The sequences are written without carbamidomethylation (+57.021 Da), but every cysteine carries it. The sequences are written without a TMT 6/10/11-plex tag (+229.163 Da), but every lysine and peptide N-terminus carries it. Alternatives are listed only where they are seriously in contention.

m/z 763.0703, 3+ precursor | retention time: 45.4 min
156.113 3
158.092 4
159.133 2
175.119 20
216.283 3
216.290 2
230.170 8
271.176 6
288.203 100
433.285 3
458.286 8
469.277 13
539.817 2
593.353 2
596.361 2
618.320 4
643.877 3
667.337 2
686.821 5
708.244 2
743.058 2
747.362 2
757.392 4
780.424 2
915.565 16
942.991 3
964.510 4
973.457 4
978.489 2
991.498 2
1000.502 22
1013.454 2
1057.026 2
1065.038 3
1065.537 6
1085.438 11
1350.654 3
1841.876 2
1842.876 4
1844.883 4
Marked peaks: none
Putative peptide: unknown
Observed mass: 2286.189 Da

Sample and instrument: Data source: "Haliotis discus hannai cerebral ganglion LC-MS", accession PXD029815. Origin (species): Haliotis discus hannai. The study asks why abalone movement behaviour differs between day and night. Cerebral ganglia of Haliotis discus hannai were collected at midnight (group D) and noon (group L) and compared by TMT quantitative proteomics; the labelled peptide mix was fractionated into 10 fractions, each run once. The digest was prepared with trypsin. Setup: LTQ FT, HCD.